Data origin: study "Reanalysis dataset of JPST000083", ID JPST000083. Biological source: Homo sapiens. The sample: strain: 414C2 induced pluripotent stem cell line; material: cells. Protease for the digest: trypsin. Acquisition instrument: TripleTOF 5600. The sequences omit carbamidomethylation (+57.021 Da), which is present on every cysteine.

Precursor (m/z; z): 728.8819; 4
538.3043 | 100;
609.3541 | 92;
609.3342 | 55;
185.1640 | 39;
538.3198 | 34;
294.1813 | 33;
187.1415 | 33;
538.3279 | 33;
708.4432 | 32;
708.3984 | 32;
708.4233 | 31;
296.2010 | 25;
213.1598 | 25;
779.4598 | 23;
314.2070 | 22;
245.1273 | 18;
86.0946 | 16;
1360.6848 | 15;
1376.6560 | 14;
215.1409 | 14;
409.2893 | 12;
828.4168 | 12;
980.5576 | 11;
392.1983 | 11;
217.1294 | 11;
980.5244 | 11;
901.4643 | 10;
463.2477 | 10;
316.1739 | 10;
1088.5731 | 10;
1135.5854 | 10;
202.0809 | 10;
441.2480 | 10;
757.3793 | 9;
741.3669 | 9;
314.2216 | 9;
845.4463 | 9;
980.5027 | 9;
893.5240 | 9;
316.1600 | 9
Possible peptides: {"VLTLSEDSPYETLHSFISNAVAPFFK": "90%"}
Molecular formula: C136H202N30O41 | Calculated mass: 2911.4644 Da | Matched intensity: 51% | Backbone bonds with an ion: 10 of 25 | Species: Homo sapiens
Peaks accounted for:
538.3043 | 100 y4;
609.3541 | 92 unassigned;
609.3342 | 55 y5;
185.1640 | 39 a2;
538.3198 | 34 unassigned;
294.1813 | 33 y2;
187.1415 | 33 unassigned;
538.3279 | 33 unassigned;
708.4432 | 32 unassigned;
708.3984 | 32 y6;
708.4233 | 31 unassigned;
296.2010 | 25 b3-H2O;
213.1598 | 25 b2;
779.4598 | 23 y7;
314.2070 | 22 b3;
245.1273 | 18 int. PF;
86.0946 | 16 immonium L/I;
1360.6848 | 15 unassigned;
1376.6560 | 14 unassigned;
215.1409 | 14 int. LT;
409.2893 | 12 unassigned;
828.4168 | 12 unassigned;
980.5576 | 11 unassigned;
392.1983 | 11 int. PFF;
217.1294 | 11 unassigned;
980.5244 | 11 y9;
901.4643 | 10 unassigned;
463.2477 | 10 unassigned;
316.1739 | 10 unassigned;
1088.5731 | 10 unassigned;
1135.5854 | 10 unassigned;
202.0809 | 10 int. SN;
441.2480 | 10 y3;
757.3793 | 9 y20+++;
741.3669 | 9 unassigned;
314.2216 | 9 unassigned;
845.4463 | 9 unassigned;
980.5027 | 9 unassigned;
893.5240 | 9 unassigned;
316.1600 | 9 unassigned